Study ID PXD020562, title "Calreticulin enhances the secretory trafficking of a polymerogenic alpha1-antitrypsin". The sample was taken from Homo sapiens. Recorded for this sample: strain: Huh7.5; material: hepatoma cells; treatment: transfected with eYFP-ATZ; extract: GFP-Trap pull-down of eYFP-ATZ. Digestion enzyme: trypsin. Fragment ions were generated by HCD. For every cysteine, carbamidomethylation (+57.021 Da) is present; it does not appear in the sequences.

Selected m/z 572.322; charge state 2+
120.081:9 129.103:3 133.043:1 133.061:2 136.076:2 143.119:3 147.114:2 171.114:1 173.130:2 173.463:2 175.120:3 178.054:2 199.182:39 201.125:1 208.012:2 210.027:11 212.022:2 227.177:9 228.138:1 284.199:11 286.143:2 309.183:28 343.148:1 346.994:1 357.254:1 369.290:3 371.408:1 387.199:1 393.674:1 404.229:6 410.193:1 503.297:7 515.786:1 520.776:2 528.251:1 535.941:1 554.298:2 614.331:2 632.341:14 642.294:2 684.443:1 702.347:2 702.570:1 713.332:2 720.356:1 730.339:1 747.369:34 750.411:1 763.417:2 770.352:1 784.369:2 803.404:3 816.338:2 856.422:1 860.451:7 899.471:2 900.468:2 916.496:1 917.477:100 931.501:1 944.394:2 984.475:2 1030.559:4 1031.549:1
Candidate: LIGIDEVSAAR
Estimated confidence: 0.99
Elemental formula: C49H86N14O17 | From protein: Disabled homolog 1 (DAB1, O75553) | Protein positions: 46-56 | Observed mass: 1142.629 Da
Fragment assignments: 143.119 is int IG-CO, 171.114 is int IG, 175.120 is y1, 199.182 is a2, 227.177 is b2, 284.199 is b3, 286.143 is int GID, 387.199 is y4-NH3, 404.229 is y4, 503.297 is y5, 515.786 is y10++, 614.331 is y6-H2O, 632.341 is y6, 730.339 is y7-NH3, 747.369 is y7, 860.451 is y8, 899.471 is y9-H2O, 900.468 is y9-H2O isotope, 917.477 is y9, 1030.559 is y10